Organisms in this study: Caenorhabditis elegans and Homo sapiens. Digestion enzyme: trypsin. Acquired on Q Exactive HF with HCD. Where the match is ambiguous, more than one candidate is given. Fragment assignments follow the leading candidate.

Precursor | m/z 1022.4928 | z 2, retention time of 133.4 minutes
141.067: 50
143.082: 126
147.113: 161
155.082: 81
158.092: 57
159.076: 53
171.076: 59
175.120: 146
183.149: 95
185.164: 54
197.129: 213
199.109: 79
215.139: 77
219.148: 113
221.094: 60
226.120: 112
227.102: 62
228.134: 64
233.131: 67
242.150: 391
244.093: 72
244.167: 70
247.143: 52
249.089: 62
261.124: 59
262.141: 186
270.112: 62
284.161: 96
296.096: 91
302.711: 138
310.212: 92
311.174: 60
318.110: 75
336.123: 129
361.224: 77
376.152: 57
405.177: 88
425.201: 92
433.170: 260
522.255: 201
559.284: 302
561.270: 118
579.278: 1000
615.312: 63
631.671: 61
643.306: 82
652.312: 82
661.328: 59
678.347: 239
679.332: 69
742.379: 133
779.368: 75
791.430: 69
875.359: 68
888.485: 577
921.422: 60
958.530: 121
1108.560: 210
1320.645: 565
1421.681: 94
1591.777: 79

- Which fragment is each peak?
  147.113 y1; 262.141 y2; 425.201 y3; 522.255 y4; 579.278 y5; 678.347 y6; 791.430 y7; 888.485 y8; 1108.560 y10; 1320.645 y12; 1421.681 y13; 143.082 b2; 242.150 b3; 561.270 y5-H2O; 661.328 y6-NH3; 652.312 y12-NH3++; 559.284 b6-CH4SO; 155.082 GP internal; 199.109 TP internal; 219.148 VF-CO internal; 221.094 GY internal; 247.143 VF internal; 249.089 M[Oxidation]T internal; 261.124 YP internal; 310.212 PLV internal; 318.110 SM[Oxidation]T-H2O internal; 336.123 SM[Oxidation]T internal; 376.152 PYD internal; 433.170 PDGY internal; 643.306 PDGYPL internal

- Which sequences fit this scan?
  * AAVFSM[Oxidation]TPDGYPLVGPYDK [0.99]